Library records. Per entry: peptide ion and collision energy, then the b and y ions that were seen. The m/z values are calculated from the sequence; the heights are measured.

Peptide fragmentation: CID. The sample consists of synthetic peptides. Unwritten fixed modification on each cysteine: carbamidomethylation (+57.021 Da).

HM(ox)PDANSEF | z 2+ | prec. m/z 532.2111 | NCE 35
166.086	287	y1
285.102	21	b2
295.129	64	y2
341.634	21	b6++
382.161	85	y3
385.150	85	b7++
449.672	733	b8++
496.204	42	y4
497.181	53	b4
567.241	21	y5
568.218	53	b5
682.268	223	y6
769.293	255	b7
779.321	11	y7
898.336	999	b8

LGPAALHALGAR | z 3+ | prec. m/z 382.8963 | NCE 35
171.113	97	b2
369.224	64	y7++
404.743	64	y8++
440.262	64	y9++
488.788	999	y10++
517.299	676	y11++

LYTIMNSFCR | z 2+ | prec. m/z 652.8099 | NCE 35
277.155	177	b2
335.150	113	y2
378.202	226	b3
407.670	16	y6++
464.212	16	y7++
482.218	193	y3
491.286	113	b4
514.736	177	y8++
569.250	290	y4
596.268	113	y9++
622.327	177	b5
683.293	660	y5
736.370	64	b6
814.333	999	y6
823.402	64	b7
927.418	387	y7
970.470	32	b8
1028.465	951	y8
1130.501	48	b9